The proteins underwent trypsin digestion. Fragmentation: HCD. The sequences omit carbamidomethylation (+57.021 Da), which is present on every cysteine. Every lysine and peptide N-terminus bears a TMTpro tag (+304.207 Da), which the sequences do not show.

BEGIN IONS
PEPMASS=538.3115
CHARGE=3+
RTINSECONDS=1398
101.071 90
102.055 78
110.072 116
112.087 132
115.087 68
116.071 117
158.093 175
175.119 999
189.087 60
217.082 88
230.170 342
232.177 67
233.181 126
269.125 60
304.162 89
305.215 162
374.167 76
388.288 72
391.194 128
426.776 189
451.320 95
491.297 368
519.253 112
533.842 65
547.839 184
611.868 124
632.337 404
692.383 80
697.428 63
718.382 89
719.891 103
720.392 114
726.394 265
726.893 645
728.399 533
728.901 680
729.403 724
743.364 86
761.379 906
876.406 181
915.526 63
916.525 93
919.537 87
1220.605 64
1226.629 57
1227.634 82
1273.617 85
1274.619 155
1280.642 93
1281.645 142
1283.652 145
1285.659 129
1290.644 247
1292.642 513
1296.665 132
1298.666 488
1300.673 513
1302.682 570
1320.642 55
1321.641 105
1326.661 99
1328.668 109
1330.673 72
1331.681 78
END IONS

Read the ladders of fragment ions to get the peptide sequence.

A precursor at m/z 538.3115 with charge 3+ means a neutral mass of 1611.913 Da.

y series, C-terminal end first, starting from the mass of water plus a proton (19.018):
y1 175.119: +156.101 = R
y2 304.162: +129.043 = E
y3 391.194: +87.032 = S
y4 519.253: +128.059 = Q
y5 632.337: +113.084 = L/I
y6 761.379: +129.042 = E
y7 876.406: +115.027 = D
The last y ion falls 736.51 short of MH+, which corresponds to K(+304.21) with the terminal +304.21

Sequence matched: KDELQSER (theoretical mass 1611.908 Da). The steps do not tell L from I, so the letters chosen there are not shown by the ladders.

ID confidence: 0.99
Identified fragments:
| m/z | ion |
|---|---|
| 175.119 | y1 |
| 304.162 | y2 |
| 391.194 | y3 |
| 519.253 | y4 |
| 632.337 | y5 |
| 761.379 | y6 |
| 876.406 | y7 |
| 426.776 | b2^2 |
| 491.297 | b3^2 |
| 547.839 | b4^2 |
| 611.868 | b5^2 |
| 158.093 | y1-NH3 |
| 374.167 | y3-NH3 |
| 743.364 | y6-H2O |
| 101.071 | Imm-Q |
| 102.055 | Imm-E |
| 112.087 | Imm-R-NH3 |
| 305.215 | tag ion |